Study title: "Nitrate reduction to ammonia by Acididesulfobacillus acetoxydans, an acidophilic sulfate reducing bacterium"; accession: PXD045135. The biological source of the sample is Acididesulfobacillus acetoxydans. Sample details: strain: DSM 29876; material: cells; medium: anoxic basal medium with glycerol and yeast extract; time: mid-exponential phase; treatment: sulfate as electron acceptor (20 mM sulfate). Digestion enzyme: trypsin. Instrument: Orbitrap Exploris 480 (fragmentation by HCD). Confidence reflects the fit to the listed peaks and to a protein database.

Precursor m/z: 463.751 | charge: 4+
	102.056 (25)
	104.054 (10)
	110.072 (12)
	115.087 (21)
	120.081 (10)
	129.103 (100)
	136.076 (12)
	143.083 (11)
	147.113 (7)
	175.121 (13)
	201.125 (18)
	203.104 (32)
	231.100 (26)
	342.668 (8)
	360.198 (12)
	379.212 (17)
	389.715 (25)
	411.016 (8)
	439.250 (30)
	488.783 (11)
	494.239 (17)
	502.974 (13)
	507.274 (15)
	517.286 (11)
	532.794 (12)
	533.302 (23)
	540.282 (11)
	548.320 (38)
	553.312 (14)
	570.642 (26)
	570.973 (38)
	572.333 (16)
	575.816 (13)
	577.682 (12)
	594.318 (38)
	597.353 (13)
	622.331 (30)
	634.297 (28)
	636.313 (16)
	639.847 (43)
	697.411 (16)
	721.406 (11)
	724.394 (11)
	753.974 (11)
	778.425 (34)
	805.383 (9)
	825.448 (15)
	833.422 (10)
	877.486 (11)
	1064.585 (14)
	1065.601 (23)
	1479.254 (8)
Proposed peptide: AADRYGIEVVGVKDGFR
Match confidence: 99%
Elemental formula: C82H130N24O25 | Monoisotopic mass: 1850.9639 Da | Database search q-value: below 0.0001 | Source protein: ATP-dependent 6-phosphofructokinase (pfkA, A0A8S0WH36) | Location: 26-42 | Taxon: Acididesulfobacillus acetoxydans | Precursor neutral mass: 1850.975 Da | Residues the ladder does not order: D3-G6, G15-F16
Fragment matches: 175.121 -> y1 | 379.212 -> y3 | 494.239 -> y4 | 622.331 -> y5 | 721.406 -> y6 | 778.425 -> y7 | 389.715 -> y7++ | 877.486 -> y8 | 439.250 -> y8++ | 488.783 -> y9++ | 553.312 -> y10++ | 570.642 -> y15+++ | 594.318 -> y16+++ | 143.083 -> b2 | 634.297 -> b6 | 115.087 -> a2 | 102.056 -> immonium E | 120.081 -> immonium F | 136.076 -> immonium Y | 570.973 -> y15+++ isotope